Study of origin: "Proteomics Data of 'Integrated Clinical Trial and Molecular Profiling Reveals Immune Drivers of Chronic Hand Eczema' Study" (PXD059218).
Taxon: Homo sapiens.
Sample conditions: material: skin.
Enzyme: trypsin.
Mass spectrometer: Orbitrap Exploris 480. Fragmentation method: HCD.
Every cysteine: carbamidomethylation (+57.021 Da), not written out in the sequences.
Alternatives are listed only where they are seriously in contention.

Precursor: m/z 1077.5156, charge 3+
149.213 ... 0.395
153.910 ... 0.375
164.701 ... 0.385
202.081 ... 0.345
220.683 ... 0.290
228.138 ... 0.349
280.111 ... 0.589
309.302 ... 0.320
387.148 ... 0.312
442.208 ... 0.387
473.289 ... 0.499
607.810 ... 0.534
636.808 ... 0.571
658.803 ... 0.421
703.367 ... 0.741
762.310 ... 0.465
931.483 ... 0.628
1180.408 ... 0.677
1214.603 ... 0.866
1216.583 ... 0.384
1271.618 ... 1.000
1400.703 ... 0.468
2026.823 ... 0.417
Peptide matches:
* CFPEDIAQQNLIVSNTEGPGEEVTEANIR	60%
* none of these	40%
Fragment annotation:
ion	m/z
y(4)	473.289
y(6)	703.367
y(8)	931.483
y(11)	1214.603
y(11)++	607.810
y(12)	1271.618
b(6)	762.310
b(3)-H2O	387.148
a(2)	280.111
int(SN)	202.081